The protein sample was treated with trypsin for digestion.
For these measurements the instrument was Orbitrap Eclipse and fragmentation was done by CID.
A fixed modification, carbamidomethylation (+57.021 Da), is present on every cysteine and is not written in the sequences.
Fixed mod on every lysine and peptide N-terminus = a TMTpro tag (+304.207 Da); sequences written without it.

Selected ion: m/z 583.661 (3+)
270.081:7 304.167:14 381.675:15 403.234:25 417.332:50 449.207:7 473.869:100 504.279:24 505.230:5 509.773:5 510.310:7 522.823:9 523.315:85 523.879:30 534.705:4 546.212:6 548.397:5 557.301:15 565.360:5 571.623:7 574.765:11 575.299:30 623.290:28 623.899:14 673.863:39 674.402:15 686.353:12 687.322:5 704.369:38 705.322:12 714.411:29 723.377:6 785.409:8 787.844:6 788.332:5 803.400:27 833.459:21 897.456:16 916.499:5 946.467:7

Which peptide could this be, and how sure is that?
SADLAALVEATVER
Estimated confidence: 99%

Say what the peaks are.
304.167 y2; 403.234 y3; 504.279 y4; 557.301 y5-H2O; 575.299 y5; 686.353 y6-H2O; 687.322 y6-NH3; 704.369 y6; 785.409 y7-H2O; 803.400 y7; 833.459 b6; 916.499 y8